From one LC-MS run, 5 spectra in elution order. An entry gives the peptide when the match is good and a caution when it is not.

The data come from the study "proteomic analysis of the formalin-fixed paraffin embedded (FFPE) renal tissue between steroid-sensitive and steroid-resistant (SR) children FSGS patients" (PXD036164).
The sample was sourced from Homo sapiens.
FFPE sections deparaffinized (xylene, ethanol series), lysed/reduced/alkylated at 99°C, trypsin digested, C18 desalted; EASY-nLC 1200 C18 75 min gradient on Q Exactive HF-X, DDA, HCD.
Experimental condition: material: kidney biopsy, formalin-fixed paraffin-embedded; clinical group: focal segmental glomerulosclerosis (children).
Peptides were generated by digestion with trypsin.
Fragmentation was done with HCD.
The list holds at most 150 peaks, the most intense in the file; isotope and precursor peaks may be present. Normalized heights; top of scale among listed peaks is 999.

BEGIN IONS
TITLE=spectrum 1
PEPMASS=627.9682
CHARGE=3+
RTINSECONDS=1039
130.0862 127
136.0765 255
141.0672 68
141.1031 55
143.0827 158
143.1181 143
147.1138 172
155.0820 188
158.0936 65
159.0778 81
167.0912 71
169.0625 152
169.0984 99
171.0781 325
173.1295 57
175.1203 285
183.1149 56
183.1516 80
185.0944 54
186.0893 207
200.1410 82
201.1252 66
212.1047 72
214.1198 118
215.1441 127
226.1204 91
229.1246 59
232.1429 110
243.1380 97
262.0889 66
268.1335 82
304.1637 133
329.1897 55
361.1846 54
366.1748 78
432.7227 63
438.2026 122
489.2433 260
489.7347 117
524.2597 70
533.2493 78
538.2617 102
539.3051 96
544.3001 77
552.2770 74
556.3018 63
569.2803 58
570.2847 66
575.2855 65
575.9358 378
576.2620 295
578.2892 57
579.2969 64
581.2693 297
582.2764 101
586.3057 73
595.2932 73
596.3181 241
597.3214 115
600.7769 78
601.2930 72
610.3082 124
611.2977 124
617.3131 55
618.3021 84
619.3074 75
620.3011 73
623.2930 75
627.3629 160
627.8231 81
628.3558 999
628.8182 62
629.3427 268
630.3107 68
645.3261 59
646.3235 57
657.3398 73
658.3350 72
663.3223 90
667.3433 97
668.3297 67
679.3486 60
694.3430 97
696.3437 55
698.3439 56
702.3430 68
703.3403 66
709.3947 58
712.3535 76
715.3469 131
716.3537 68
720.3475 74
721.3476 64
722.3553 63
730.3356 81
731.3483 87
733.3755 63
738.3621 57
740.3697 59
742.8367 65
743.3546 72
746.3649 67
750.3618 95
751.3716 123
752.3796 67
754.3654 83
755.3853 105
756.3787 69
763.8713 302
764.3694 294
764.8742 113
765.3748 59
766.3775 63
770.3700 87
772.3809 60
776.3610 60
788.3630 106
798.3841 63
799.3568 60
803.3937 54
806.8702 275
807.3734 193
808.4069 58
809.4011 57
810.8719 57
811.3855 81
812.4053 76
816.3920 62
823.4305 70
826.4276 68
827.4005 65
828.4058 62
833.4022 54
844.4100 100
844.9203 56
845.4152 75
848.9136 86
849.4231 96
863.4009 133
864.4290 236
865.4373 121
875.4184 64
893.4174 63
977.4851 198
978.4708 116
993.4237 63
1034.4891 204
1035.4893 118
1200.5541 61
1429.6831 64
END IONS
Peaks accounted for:
  175.1203 y1
  232.1429 y2
  361.1846 y3
  581.2693 y5
  751.3716 y7
  864.4290 y8
  432.7227 y8²⁺
  977.4851 y9
  489.2433 y9²⁺
  1034.4891 y10
  630.3107 y12²⁺
  1429.6831 y14
  715.3469 y14²⁺
  763.8713 y15²⁺
  848.9136 y17²⁺
  186.0893 b2
  733.3755 y7-H2O
  169.0625 b2-NH3
  158.0936 a2
  268.1335 internal P(ox)GP
  438.2026 internal P(ox)GPP(ox)G
  136.0765 imm Y
  582.2764 y5 isotope
  752.3796 y7 isotope
  764.3694 y15²⁺ isotope
  764.8742 y15²⁺ 2nd isotope
  765.3748 y15²⁺ 3rd isotope
  849.4231 y17²⁺ isotope
  865.4373 y8 isotope
  1035.4893 y10 isotope
Sequence: GQP(ox)GPP(ox)GPQGP(ox)P(ox)GIGYEGR
Confidence: likely, 70%
Neutral mass: 1880.883 Da

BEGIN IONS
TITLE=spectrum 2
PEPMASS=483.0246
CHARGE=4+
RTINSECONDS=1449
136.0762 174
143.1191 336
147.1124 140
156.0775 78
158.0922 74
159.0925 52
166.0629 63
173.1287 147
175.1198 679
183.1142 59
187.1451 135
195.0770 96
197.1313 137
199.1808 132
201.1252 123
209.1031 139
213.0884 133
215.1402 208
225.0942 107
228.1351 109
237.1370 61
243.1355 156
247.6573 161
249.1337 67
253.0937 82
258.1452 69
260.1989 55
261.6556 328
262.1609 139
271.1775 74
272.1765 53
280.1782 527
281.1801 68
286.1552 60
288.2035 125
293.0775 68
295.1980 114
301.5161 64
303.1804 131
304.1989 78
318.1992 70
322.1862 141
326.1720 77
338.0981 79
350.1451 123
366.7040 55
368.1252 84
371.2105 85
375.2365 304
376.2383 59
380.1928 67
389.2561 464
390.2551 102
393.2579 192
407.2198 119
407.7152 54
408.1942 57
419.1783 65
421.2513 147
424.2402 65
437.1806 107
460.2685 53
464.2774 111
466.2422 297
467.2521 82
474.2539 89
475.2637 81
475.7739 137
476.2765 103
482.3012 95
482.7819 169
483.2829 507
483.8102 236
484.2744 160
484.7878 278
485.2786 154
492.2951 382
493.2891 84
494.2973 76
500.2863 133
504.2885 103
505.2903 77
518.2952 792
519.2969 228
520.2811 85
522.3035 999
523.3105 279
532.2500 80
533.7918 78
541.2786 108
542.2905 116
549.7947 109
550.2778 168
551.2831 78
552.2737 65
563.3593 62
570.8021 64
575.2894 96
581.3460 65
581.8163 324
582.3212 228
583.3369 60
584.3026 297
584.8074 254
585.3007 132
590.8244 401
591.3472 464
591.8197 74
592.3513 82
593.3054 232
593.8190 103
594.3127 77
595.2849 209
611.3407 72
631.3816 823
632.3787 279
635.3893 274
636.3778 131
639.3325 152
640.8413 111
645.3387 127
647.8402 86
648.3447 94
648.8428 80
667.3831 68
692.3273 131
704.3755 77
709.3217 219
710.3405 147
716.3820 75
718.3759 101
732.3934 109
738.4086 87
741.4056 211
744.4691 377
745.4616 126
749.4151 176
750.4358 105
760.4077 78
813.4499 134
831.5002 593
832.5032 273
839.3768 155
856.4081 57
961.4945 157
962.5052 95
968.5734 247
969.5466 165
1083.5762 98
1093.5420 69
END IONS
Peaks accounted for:
  175.1198 y1
  288.2035 y2
  389.2561 y3
  518.2952 y4
  631.3816 y5
  744.4691 y6
  831.5002 y7
  968.5734 y8
  484.7878 y8²⁺
  1083.5762 y9
  542.2905 y9²⁺
  590.8244 y10²⁺
  647.8402 y11²⁺
  704.3755 y12²⁺
  280.1782 b2
  393.2579 b3
  197.1313 b3²⁺
  522.3035 b4
  261.6556 b4²⁺
  635.3893 b5
  318.1992 b5²⁺
  961.4945 b8
  549.7947 b9²⁺
  593.3054 b10²⁺
  158.0922 y1-NH3
  271.1775 y2-NH3
  500.2863 y4-H2O
  475.7739 y8-H2O²⁺
  533.7918 y9-NH3²⁺
  581.8163 y10-H2O²⁺
  639.3325 y11-NH3²⁺
  760.4077 y13-NH3²⁺
  504.2885 b4-H2O
  732.3934 b6-NH3
  366.7040 b6-NH3²⁺
  541.2786 b9-NH3²⁺
  584.3026 b10-H2O²⁺
  640.8413 b11-H2O²⁺
  173.1287 internal SI-CO
  183.1142 internal SI-H2O
  187.1451 internal TL-CO
  201.1252 internal SI
  213.0884 internal PD
  215.1402 internal TL
  228.1351 internal IN
  243.1355 internal LE
  253.0937 internal DH
  350.1451 internal PDH
  380.1928 internal HLE
  437.1806 internal PDHS
  281.1801 b2 isotope
  476.2765 y8-H2O²⁺ isotope
  519.2969 y4 isotope
  523.3105 b4 isotope
  582.3212 y10-H2O²⁺ isotope
  584.8074 b10-H2O²⁺ isotope
  648.3447 y11²⁺ isotope
  648.8428 y11²⁺ 2nd isotope
  832.5032 y7 isotope
  962.5052 b8 isotope
Sequence: K(me)HLEINPDHSIIETLR
Confidence: very likely, 90%
Error: +11.0 ppm
Share of listed intensity explained: 54%
Neutral mass: 1928.069 Da

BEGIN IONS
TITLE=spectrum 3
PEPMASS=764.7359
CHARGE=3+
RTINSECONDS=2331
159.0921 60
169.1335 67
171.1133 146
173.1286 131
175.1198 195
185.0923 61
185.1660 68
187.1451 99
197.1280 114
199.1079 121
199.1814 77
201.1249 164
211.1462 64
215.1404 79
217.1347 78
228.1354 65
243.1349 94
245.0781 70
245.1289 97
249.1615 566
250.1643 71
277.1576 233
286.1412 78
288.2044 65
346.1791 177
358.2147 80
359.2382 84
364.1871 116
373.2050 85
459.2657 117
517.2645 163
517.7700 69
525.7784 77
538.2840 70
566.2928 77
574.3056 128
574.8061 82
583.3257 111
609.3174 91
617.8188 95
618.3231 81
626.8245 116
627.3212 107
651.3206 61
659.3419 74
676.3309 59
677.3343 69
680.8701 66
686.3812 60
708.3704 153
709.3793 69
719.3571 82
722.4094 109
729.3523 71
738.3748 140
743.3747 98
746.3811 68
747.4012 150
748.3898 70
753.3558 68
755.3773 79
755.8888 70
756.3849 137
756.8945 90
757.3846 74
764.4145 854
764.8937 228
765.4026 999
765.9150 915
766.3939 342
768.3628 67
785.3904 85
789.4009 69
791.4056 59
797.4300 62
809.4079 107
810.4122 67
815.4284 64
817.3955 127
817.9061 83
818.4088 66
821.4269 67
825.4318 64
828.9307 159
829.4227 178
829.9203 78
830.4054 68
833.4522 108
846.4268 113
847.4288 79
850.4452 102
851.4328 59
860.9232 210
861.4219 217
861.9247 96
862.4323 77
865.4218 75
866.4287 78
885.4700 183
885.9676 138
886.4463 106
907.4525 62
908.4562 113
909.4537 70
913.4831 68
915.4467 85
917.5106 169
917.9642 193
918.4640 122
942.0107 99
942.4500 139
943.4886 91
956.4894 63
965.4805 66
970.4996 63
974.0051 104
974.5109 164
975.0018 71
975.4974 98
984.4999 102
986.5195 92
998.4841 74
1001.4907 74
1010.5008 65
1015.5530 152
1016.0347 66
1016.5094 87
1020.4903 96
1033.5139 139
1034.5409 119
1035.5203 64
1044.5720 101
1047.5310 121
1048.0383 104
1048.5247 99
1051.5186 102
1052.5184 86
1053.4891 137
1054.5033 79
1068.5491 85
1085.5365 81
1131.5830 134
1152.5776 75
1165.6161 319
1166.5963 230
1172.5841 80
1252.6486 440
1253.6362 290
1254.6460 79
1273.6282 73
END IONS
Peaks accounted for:
  175.1198 y1
  359.2382 y3
  708.3704 y6
  738.3748 y12²⁺
  817.3955 y14²⁺
  860.9232 y15²⁺
  974.0051 y17²⁺
  1047.5310 y18²⁺
  199.1079 b2
  346.1791 b3
  459.2657 b4
  729.3523 y12-H2O²⁺
  908.4562 y16-H2O²⁺
  942.0107 y17-CH4SO²⁺
  965.4805 y17-NH3²⁺
  171.1133 a2
  709.3793 y6 isotope
  861.4219 y15²⁺ isotope
  861.9247 y15²⁺ 2nd isotope
  862.4323 y15²⁺ 3rd isotope
  974.5109 y17²⁺ isotope
  1048.0383 y18²⁺ isotope
Sequence: TPFLLSGTSYK(me)DLM(ox)PHDLAR
Confidence: long shot, 30%
Other possibilities: TPFLLSGTSYKD(me)LM(ox)PHDLAR [long shot, 10%]
Neutral mass: 2291.186 Da

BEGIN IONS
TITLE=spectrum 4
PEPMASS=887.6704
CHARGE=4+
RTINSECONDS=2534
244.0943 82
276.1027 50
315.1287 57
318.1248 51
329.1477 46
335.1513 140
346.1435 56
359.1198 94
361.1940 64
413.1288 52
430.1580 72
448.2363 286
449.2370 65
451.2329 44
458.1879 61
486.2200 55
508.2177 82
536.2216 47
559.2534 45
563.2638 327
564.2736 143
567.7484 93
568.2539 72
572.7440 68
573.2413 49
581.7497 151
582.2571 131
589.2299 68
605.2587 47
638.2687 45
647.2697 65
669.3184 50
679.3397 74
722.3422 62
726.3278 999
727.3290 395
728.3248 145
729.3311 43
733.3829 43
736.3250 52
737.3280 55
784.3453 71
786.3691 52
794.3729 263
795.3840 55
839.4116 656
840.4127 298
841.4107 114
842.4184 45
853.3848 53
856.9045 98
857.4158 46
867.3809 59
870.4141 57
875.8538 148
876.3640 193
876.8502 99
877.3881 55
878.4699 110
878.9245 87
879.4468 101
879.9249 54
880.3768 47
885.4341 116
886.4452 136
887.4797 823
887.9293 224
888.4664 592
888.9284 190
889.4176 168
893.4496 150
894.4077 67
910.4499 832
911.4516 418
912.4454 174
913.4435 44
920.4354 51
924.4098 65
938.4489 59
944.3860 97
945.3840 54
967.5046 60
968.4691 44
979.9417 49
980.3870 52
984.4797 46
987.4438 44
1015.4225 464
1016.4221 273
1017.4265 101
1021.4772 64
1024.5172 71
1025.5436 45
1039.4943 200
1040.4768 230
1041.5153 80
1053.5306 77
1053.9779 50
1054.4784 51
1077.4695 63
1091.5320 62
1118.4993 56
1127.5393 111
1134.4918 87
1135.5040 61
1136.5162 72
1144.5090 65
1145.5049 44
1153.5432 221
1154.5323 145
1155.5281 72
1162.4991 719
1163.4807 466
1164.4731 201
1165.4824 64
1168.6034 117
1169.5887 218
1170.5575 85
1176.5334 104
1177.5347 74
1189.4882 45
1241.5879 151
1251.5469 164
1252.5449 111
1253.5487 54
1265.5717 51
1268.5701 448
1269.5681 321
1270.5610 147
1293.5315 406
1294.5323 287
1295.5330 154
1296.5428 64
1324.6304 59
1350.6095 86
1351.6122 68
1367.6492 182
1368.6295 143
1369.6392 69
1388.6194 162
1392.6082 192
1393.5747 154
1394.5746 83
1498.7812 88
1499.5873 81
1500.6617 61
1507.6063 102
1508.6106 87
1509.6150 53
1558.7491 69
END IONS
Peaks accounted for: nothing assigned
Sequence: no reliable match
Neutral mass: 3546.652 Da

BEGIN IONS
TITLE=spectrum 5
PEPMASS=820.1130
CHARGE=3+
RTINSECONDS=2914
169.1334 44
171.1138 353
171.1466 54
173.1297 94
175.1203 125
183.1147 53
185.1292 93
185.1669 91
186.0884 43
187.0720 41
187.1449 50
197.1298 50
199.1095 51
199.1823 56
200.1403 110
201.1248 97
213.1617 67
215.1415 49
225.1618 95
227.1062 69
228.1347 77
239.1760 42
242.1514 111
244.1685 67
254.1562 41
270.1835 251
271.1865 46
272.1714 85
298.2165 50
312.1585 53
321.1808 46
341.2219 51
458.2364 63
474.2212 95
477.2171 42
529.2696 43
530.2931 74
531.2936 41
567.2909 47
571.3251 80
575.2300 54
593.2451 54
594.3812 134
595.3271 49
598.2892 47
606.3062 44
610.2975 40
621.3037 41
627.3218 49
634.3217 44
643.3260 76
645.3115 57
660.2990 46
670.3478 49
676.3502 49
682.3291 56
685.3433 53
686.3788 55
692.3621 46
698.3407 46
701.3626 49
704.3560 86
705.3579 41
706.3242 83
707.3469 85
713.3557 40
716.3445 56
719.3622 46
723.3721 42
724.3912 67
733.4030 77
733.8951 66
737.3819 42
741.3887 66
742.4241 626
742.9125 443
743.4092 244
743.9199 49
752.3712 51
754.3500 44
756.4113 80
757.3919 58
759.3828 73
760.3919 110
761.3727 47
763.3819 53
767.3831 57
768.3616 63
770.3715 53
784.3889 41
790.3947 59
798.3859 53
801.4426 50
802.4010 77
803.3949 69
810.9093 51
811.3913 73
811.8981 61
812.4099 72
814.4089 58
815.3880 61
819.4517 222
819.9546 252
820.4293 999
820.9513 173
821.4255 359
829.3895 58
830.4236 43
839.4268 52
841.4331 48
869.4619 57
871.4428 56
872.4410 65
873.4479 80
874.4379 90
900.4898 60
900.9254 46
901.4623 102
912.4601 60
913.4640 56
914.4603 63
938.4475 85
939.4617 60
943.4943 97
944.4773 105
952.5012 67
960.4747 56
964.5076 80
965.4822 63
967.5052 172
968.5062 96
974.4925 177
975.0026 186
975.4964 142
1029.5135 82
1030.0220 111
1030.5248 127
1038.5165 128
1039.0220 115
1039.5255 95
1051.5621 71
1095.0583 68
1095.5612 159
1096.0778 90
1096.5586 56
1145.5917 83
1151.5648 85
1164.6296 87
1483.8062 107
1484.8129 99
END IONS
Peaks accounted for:
  321.1808 y3
  458.2364 y4
  529.2696 y5
  643.3260 y6
  756.4113 y7
  1145.5917 y10
  1483.8062 y13
  742.4241 y13²⁺
  974.4925 y17²⁺
  1038.5165 y18²⁺
  1095.0583 y19²⁺
  171.1138 b2
  270.1835 b3
  733.4030 y13-H2O²⁺
  733.8951 y13-NH3²⁺
  965.4822 y17-H2O²⁺
  1029.5135 y18-H2O²⁺
  713.3557 b13-NH3²⁺
  271.1865 b3 isotope
  975.0026 y17²⁺ isotope
  975.4964 y17²⁺ 2nd isotope
  1030.0220 y18-H2O²⁺ isotope
  1030.5248 y18-H2O²⁺ 2nd isotope
  1039.0220 y18²⁺ isotope
  1039.5255 y18²⁺ 2nd isotope
  1095.5612 y19²⁺ isotope
  1484.8129 y13 isotope
Sequence: VAVIQFSDDPK(me)VEFLLNAHSSK
Confidence: long shot, 35%
Neutral mass: 2457.317 Da